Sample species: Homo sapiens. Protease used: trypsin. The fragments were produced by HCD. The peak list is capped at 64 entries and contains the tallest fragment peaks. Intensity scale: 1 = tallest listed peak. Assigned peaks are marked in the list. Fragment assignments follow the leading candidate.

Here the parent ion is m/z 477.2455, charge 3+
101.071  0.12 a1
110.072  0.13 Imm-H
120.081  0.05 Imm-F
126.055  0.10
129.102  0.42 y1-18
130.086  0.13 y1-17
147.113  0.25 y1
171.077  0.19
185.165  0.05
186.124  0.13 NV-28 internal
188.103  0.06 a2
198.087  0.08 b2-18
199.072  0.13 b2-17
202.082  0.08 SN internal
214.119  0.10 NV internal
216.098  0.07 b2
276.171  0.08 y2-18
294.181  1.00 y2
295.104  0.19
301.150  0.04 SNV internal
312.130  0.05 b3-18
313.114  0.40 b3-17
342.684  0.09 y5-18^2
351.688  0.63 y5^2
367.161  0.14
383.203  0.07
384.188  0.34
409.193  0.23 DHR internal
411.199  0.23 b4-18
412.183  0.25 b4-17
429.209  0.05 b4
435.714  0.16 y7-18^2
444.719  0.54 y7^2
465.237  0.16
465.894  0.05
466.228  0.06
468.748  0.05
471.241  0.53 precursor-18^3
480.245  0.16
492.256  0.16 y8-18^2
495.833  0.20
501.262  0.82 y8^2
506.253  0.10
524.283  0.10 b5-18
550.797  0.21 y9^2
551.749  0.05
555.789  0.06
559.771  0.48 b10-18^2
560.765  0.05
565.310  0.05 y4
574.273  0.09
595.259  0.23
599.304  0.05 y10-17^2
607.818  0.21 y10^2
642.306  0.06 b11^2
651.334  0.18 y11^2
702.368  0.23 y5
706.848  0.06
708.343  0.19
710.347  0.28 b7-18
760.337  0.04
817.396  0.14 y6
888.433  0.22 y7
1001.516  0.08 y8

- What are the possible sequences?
  QSNVIADHRDFK
Probability: 99%
Other contenders: none close

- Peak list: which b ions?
  b2, b4 and b11.

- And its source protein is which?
  YLP motif-containing protein 1 (YLPM1, P49750), residues 1699 to 1710.